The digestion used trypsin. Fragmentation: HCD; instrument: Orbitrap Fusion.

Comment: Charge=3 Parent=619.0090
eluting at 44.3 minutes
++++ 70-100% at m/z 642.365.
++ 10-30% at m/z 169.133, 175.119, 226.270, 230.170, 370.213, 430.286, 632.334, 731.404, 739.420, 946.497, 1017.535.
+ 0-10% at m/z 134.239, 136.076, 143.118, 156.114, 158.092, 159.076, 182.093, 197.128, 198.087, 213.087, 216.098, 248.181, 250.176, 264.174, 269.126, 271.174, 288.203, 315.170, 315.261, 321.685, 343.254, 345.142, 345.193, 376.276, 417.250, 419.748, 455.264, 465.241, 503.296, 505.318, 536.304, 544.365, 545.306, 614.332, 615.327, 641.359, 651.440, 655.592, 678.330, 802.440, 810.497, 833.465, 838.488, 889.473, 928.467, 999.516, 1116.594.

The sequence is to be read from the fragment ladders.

The precursor m/z of 619.0090 at charge 3+ translates to a neutral mass of 1854.005 Da.

The y-ion series, read from the C-terminus, with a start of 19.018 (water plus a proton):
y1 175.119: +156.101 = R
y2 288.203: +113.084 = L/I
y3 417.250: +129.047 = E
y4 545.306: +128.056 = Q
y5 632.334: +87.028 = S
y6 731.404: +99.070 = V
y7 802.440: +71.036 = A
y8 889.473: +87.033 = S
y9 946.497: +57.024 = G
y10 1017.535: +71.038 = A
y11 1116.594: +99.059 = V
Going from the last y ion to the whole peptide (MH+): 738.42 = residues not identified by this step

b ions: N-terminus first, starting mass one proton (1.007):
b1 343.254: +342.247 = L/I with the terminal +229.16
b2 430.286: +87.032 = S
b4 642.365: +212.079 = a gap that fits D + P (order open)
b5 739.420: +97.055 = P
b6 838.488: +99.068 = V

Combined: [TMT6plex]-LS<gap 212.079>PVAGSAVSQELR. These steps give only the mass of each gap. L stands for leucine or isoleucine, which have the same mass.

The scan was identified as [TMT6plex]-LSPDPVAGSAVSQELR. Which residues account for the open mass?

212.079 Da is PD, whose residues add up to 212.080.
Its calculated mass is 1854.005 Da, and the precursor gives 1854.005.

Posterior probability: 99%
Labelled peaks: 642.365 -> b4; 1017.535 -> y10; 946.497 -> y9; 632.334 -> y5; 175.119 -> y1; 430.286 -> b2; 230.170 -> tag ion; 731.404 -> y6; 739.420 -> b5; 169.133 -> int PV-CO; 288.203 -> y2; 838.488 -> b6; 802.440 -> y7; 343.254 -> b1; 216.098 -> int SQ; 198.087 -> int SQ-H2O; 545.306 -> y4; 614.332 -> y5-H2O; 889.473 -> y8; 197.128 -> int PV; 810.497 -> a6; 158.092 -> y1-NH3; 345.142 -> int SQE; 1116.594 -> y11; 271.174 -> y2-NH3; 213.087 -> int PD; 999.516 -> y10-H2O; 159.076 -> int SA; 417.250 -> y3; 315.261 -> a1; 465.241 -> y9-NH3^2